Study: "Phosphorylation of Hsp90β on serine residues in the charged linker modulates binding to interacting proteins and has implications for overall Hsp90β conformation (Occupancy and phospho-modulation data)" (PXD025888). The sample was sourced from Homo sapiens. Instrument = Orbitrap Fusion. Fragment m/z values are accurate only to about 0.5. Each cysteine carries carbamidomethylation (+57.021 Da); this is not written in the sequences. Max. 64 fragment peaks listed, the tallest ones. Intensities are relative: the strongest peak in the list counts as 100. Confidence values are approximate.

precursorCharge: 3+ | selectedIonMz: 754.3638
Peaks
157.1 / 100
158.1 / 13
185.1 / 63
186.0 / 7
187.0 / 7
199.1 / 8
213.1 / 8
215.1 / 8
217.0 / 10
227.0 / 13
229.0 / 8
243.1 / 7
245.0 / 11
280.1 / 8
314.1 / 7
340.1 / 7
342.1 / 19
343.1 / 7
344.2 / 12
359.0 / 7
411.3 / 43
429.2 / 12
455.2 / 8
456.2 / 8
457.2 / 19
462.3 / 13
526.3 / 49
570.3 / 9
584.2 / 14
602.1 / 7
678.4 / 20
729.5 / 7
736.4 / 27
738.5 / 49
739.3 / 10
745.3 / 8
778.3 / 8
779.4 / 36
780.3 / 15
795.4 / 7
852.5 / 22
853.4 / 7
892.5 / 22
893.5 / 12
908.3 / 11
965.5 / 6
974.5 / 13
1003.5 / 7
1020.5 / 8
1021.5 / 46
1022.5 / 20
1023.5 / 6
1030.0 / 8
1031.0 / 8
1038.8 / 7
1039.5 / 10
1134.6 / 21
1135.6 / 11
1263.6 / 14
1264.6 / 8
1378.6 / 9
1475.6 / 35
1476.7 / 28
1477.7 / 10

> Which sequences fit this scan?
AIEDEGGNPDEIEITSEGNK[Label:13C(6)15N(2)]K[Label:13C(6)15N(2)] - secure, 99%

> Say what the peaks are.
462.3 → y4
678.4 → y6 +SE
340.1 → y6²⁺
779.4 → y7 +T
892.5 → y8 +I
1021.5 → y9 +E
1134.6 → y10 +I
1263.6 → y11 +E
1378.6 → y12 +D
1475.6 → y13 +P
738.5 → y13²⁺
795.4 → y14²⁺ +N
852.5 → y16²⁺ +GG
974.5 → y18²⁺ +DE
185.1 → b2 +AI
314.1 → b3 +E
429.2 → b4 +D
215.1 → b4²⁺
1003.5 → y9-H2O
729.5 → y13-H2O²⁺
965.5 → y18-H2O²⁺
1030.0 → y19-H2O²⁺
157.1 → a2
780.3 → y7 isotope
893.5 → y8 isotope
1022.5 → y9 isotope
1135.6 → y10 isotope
1264.6 → y11 isotope
1476.7 → y13 isotope

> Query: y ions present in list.
y4, y6, y7, y8, y9, y10, y11, y12, y13, y14, y16 and y18.

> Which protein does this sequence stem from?
Scaffold attachment factor B1 (SAFB, Q15424), residues 64 to 84.

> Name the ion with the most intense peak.
m/z 157.1 is identified as a2, representing the first 2 residues (AI), charge 1+, minus CO.

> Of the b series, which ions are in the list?
b2, b3 and b4.